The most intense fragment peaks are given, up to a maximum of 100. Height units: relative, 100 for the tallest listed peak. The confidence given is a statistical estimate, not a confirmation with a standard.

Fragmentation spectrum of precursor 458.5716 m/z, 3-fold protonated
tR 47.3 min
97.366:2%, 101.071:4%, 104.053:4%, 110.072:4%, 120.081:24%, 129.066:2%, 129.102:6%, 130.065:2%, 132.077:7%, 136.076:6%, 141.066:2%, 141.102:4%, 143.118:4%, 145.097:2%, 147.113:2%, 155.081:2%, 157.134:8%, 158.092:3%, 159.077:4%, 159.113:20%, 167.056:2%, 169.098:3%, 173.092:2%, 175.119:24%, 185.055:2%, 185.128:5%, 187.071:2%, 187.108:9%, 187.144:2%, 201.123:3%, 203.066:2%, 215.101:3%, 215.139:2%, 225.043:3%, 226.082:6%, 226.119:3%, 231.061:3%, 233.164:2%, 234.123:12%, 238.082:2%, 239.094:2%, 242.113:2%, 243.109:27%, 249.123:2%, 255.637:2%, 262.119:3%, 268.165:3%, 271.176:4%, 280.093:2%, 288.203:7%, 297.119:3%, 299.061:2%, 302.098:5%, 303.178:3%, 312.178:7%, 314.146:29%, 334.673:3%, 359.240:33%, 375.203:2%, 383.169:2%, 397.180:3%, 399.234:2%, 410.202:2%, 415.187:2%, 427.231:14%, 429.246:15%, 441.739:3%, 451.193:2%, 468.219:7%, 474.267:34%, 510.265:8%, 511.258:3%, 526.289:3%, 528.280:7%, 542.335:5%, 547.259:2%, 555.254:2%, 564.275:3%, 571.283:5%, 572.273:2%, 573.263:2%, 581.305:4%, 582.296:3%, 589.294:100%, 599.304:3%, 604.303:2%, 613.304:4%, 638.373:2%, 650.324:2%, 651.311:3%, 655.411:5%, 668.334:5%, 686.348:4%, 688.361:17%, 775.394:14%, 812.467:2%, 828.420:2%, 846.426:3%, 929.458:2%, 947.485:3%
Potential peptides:
1) NQAITASVDDALR [99%]
Calculated mass: 1372.6947 Da; Precursor mass error: -1.2 ppm; Matched intensity: 68%; Backbone bonds with an ion: 11 of 12; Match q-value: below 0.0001; Protein: fructose-bisphosphate aldolase (Pden_1920, A1B3C0); Species: Paracoccus denitrificans; Order not shown by the fragments: N1-Q2
Peaks accounted for: 175.119 is y1 | 288.203 is y2 | 359.240 is y3 | 474.267 is y4 | 589.294 is y5 | 688.361 is y6 | 775.394 is y7 | 846.426 is y8 | 947.485 is y9 | 243.109 is b2 | 314.146 is b3 | 427.231 is b4 | 528.280 is b5 | 686.348 is b7 | 158.092 is y1-NH3 | 271.176 is y2-NH3 | 571.283 is y5-H2O | 572.273 is y5-NH3 | 828.420 is y8-H2O | 226.082 is b2-NH3 | 297.119 is b3-NH3 | 410.202 is b4-NH3 | 510.265 is b5-H2O | 581.305 is b6-H2O | 668.334 is b7-H2O | 399.234 is a4 | 141.066 is internal-AS-H2O | 145.097 is internal-TA-CO | 155.081 is internal-TA-H2O | 157.134 is internal-AI-CO | 159.077 is internal-AS | 159.113 is internal-SV-CO | 169.098 is internal-SV-H2O | 173.092 is internal-TA | 185.128 is internal-AI | 187.071 is internal-DA | 187.108 is internal-SV | 187.144 is internal-IT-CO | 203.066 is internal-DD-CO | 215.101 is internal-VD | 215.139 is internal-IT | 231.061 is internal-DD | 302.098 is internal-DDA | 101.071 is Q immonium

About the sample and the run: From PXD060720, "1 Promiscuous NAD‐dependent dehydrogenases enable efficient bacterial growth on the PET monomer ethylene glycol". Sample species: Paracoccus denitrificans SD1. The study asks which enzymes let Paracoccus denitrificans grow on the PET monomer ethylene glycol. Label-free whole-cell proteomics compared cells grown on ethylene glycol with cells grown on glyoxylate, and also profiled laboratory-evolved strains grown on ethylene glycol. Recorded for this sample: material: cells. Protease: trypsin. Fragmentation by HCD; spectra measured on Orbitrap Exploris 480.